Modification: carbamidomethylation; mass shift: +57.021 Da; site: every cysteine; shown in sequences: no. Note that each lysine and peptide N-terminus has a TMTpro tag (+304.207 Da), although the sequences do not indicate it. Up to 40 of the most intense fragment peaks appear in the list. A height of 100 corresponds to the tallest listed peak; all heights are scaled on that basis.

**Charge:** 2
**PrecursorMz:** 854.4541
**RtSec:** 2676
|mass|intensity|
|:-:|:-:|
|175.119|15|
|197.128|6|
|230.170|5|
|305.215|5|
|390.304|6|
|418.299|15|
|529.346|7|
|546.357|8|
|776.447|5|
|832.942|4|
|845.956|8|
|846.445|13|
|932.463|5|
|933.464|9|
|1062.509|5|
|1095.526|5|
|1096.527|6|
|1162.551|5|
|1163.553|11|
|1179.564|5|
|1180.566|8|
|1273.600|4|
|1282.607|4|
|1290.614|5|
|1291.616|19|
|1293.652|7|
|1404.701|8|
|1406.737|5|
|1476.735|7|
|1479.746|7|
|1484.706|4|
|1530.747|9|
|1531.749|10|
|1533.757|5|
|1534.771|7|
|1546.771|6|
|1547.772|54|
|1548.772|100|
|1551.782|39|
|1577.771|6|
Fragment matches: 175.119 y1 | 529.346 y4 | 932.463 y7 | 1162.551 y9 | 1290.614 y10 | 418.299 b1 | 546.357 b2 | 776.447 b4 | 1179.564 b7 | 390.304 a1 | 305.215 cleaved tag
Candidate: LQTENCELLQR
Reliability: secure, 99%
Modified residues: only the fixed ones
Precursor error: -0.6 ppm
Intensity explained: 18%
Bond coverage: 5 of 10
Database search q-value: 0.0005
Order taken from the database: T3-E4, N5-E7, L8-Q10

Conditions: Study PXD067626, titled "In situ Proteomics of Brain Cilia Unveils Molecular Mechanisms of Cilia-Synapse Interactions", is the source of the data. The sample material stems from Mus musculus. Conditions of this sample: extract: streptavidin-enriched biotinylated proteins; fraction: fraction 4. The peptides come from proteins digested with trypsin. Ions fragmented via HCD.